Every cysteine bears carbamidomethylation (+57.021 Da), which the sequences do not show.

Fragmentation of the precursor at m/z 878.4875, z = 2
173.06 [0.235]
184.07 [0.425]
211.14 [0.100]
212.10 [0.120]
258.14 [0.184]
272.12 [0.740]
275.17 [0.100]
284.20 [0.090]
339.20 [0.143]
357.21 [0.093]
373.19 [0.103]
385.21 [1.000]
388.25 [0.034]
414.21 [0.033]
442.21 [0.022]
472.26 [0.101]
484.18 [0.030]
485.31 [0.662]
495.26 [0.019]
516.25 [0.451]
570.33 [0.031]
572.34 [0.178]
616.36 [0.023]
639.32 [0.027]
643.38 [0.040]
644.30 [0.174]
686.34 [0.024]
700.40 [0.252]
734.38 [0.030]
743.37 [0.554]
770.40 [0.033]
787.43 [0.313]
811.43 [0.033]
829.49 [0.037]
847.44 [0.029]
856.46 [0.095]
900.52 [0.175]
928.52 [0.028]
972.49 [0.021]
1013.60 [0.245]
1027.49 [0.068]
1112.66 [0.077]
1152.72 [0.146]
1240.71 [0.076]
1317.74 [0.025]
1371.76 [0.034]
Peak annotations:
385.21: b3
272.12: b2
485.31: y4
743.37: b6
516.25: b4
787.43: y8
700.40: y7
1013.60: y10
173.06: b1
258.14: y2-NH3
572.34: y5
900.52: y9
644.30: b5
339.20: internal PLQ
373.19: internal LMQ
472.26: internal VLMQ
211.14: internal PL
275.17: y2
856.46: b7
357.21: a3
1112.66: y11
1240.71: y12
643.38: y6
388.25: y3
1371.76: y13
770.40: y8-NH3
Best candidate: [Carbamyl]-EVLMQVILSGASPLQK
Estimated confidence: tentative
Close rivals: [Carbamyl]-EVLMQVLLSGASPLQK (tentative)
Mass alone cannot separate the I and L versions.

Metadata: The sample was prepared from Salmo salar. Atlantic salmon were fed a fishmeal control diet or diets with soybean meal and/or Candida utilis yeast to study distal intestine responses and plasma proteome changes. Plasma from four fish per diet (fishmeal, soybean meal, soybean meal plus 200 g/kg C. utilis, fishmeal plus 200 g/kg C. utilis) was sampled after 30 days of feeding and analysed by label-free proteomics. Experimental condition: material: blood plasma. Proteins were digested with trypsin. Instrument used: Q Exactive.